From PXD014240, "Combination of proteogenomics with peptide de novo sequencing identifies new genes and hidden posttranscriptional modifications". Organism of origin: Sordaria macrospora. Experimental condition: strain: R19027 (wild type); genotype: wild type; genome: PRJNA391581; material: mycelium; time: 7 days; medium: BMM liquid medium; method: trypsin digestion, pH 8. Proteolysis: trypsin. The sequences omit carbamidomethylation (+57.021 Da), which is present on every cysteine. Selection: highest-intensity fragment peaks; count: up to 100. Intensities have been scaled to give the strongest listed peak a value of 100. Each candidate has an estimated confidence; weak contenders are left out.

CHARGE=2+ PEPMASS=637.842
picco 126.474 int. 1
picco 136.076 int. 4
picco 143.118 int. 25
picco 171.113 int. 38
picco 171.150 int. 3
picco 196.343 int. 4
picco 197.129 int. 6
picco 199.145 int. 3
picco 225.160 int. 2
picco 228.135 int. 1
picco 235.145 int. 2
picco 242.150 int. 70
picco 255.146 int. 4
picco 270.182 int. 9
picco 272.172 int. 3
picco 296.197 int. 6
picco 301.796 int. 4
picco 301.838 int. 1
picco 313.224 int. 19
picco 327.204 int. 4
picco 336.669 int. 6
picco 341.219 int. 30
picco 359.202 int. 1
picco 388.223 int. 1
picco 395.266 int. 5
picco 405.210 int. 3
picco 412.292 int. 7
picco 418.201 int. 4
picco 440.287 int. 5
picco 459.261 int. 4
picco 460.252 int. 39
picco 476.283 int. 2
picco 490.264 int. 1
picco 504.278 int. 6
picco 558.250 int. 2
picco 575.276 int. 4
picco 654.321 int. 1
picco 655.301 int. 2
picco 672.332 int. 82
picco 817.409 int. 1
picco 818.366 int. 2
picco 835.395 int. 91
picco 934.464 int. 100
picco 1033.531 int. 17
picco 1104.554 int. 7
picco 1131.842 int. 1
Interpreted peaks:
y2	272.172
y3	359.202
y4	460.252
y5	575.276
y6	672.332
y6 2+	336.669
y7	835.395
y7 2+	418.201
y8	934.464
y9	1033.531
b2	171.113
b3	242.150
b4	341.219
b5	440.287
y2-NH3	255.146
y5-NH3	558.250
y6-H2O	654.321
y6-NH3	655.301
y7-NH3	818.366
a2	143.118
a4	313.224
a5	412.292
internal-VV-CO	171.150
internal-VV	199.145
internal-AVV	270.182
internal-VVYP	459.261
imm(Y)	136.076
Candidates, best first:
1. GLAVVYPDTSPR: very strong, 99%
PTMs: none | Chemical formula: C57H91N15O18 | Monoisotopic mass: 1273.6667 Da | Matched intensity: 91% | Backbone bonds with an ion: 9 of 11 | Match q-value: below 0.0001 | Taxon: Sordaria macrospora | Precursor neutral mass: 1273.669 Da | Residues whose order the peaks leave open: G1-L2, P11-R12